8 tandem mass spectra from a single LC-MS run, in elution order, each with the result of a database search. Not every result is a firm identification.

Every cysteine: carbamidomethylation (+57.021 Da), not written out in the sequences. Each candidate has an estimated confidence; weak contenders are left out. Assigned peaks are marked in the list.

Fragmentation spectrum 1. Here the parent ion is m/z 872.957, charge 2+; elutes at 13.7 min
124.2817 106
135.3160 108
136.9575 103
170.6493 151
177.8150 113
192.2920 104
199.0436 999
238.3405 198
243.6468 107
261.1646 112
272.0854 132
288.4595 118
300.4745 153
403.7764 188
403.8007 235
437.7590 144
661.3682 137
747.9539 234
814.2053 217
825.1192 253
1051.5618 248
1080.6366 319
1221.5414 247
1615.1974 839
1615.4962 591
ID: unassigned

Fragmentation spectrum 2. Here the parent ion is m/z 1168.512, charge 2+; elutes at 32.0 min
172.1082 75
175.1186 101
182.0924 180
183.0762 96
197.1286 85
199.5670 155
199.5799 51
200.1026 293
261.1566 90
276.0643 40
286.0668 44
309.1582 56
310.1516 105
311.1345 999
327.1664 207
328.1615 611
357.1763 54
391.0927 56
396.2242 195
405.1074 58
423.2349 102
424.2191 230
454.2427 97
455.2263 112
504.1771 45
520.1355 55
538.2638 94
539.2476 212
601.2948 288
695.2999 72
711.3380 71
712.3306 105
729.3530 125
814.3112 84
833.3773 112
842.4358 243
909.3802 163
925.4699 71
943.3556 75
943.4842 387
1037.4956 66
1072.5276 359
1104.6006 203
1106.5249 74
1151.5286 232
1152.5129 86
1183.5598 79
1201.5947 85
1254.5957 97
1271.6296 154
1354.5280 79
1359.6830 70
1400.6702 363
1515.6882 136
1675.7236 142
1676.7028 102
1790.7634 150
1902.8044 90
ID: no reliable match

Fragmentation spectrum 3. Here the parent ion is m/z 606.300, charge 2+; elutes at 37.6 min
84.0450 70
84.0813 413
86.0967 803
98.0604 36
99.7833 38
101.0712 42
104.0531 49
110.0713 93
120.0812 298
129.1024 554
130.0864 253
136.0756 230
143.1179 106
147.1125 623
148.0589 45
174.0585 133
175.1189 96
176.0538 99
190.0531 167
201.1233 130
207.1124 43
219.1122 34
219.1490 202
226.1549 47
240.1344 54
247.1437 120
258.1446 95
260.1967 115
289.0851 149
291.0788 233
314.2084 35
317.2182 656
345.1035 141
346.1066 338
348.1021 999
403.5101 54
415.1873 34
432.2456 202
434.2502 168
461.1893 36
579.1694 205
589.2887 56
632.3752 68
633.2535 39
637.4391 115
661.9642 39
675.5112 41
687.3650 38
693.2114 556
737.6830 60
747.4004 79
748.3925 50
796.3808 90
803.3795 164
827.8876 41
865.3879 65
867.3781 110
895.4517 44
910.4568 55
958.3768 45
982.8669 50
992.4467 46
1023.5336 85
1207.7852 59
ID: unknown

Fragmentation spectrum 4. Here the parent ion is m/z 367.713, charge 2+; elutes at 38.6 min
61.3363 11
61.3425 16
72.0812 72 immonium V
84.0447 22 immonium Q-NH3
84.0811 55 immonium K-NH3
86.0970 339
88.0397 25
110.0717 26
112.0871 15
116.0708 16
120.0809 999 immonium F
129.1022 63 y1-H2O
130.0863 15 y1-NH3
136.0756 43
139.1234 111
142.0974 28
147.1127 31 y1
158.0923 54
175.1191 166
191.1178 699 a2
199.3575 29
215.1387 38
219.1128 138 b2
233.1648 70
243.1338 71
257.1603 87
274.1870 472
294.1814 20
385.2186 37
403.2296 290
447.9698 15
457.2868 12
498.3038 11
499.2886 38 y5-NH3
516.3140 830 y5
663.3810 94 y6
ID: AFAQAVK (0.40)

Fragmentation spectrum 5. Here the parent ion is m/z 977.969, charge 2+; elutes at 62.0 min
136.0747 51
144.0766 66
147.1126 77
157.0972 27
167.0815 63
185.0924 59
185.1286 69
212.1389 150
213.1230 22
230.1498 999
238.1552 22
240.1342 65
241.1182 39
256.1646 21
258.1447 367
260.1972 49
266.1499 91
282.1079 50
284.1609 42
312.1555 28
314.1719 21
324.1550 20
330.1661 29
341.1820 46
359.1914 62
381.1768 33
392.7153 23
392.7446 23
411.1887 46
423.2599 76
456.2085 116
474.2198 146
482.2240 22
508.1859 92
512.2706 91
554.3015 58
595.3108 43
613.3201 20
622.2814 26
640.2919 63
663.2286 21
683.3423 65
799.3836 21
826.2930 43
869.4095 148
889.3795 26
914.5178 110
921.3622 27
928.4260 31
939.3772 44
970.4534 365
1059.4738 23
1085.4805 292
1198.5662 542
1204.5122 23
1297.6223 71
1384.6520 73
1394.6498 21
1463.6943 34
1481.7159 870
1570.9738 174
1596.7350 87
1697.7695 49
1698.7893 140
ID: unidentified

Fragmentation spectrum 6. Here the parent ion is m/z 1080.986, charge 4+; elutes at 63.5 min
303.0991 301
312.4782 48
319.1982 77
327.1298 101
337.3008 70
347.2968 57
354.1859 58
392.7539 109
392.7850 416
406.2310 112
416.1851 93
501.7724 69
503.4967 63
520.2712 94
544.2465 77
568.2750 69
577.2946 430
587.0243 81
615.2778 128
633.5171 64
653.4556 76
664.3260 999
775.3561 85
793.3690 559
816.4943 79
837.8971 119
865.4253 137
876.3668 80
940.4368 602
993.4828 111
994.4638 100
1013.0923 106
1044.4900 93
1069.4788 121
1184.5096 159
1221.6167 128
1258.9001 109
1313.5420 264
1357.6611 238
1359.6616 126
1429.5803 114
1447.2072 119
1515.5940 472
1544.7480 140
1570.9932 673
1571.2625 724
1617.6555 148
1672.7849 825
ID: unassigned

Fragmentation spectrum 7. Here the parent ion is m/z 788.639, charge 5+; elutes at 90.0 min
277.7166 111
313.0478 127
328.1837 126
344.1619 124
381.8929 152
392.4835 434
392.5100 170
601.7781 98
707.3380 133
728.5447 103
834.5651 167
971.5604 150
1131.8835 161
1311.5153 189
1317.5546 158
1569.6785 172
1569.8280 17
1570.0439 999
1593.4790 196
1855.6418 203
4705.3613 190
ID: unassigned

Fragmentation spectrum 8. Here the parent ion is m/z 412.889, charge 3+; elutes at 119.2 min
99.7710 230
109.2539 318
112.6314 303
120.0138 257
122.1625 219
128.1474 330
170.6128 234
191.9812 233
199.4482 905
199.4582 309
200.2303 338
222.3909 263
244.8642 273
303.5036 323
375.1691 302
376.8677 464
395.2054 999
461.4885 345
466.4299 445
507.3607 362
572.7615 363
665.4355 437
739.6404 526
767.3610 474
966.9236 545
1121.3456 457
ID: unassigned

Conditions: Sampled organism(s): Schistosoma mansoni. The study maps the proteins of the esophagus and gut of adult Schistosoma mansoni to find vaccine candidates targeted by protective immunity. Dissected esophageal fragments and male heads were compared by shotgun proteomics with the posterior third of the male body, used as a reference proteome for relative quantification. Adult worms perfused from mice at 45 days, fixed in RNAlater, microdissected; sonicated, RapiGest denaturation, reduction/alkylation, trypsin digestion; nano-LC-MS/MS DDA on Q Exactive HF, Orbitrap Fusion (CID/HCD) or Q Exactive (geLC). Recorded for this sample: material: esophageal fragment; time: adult, 45 days after mouse infection. The enzyme used for digestion was trypsin.